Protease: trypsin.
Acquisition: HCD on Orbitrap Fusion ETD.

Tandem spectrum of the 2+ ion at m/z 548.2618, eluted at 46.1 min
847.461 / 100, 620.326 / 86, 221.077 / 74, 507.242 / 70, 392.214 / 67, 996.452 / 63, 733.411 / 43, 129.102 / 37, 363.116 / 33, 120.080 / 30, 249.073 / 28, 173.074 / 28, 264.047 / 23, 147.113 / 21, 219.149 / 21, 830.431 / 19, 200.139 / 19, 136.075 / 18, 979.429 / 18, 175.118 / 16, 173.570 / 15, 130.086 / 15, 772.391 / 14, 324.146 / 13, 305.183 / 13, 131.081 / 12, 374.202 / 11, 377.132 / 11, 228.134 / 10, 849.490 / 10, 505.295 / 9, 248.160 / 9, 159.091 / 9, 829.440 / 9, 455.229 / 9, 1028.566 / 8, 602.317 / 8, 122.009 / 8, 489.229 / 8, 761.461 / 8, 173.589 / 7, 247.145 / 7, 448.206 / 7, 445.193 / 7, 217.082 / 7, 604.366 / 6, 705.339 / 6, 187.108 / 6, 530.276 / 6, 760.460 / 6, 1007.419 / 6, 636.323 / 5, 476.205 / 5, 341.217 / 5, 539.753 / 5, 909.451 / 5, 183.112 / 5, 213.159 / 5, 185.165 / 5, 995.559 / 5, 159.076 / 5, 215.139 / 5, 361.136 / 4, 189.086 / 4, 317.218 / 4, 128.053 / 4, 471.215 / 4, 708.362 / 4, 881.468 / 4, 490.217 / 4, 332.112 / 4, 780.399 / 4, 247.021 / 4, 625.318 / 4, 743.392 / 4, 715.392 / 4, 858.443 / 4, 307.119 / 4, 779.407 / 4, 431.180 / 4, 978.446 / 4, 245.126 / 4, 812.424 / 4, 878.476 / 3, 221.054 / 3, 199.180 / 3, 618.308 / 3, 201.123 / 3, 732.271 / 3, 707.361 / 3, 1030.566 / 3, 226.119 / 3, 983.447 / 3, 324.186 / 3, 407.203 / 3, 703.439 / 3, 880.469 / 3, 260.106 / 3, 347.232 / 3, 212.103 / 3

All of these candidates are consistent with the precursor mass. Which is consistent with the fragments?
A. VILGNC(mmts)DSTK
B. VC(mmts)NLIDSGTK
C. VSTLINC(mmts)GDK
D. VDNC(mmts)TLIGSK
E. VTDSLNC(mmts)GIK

The answer is B.

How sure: 99%
Peak assignments:
m/z 847.461: y8
m/z 620.326: y6
m/z 221.077: a2
m/z 507.242: y5
m/z 392.214: y4
m/z 996.452: y9
m/z 733.411: y7
m/z 129.102: y1-H2O
m/z 363.116: b3
m/z 249.073: b2
m/z 264.047: int. C(mmts)N
m/z 147.113: y1
m/z 830.431: y8-NH3
m/z 200.139: int. NL-CO
m/z 979.429: y9-NH3
m/z 130.086: y1-NH3
m/z 305.183: y3
m/z 131.081: int. GT-CO
m/z 374.202: y4-H2O
m/z 377.132: int. C(mmts)NL
m/z 228.134: int. NL
m/z 248.160: y2
m/z 829.440: y8-H2O
m/z 602.317: y6-H2O
m/z 489.229: y5-H2O
m/z 448.206: a4
m/z 476.205: b4
m/z 341.217: int. NLI
m/z 539.753: precursor-NH3^2
m/z 159.076: int. GT
m/z 361.136: int. DSGT
m/z 490.217: y5-NH3
m/z 978.446: y9-H2O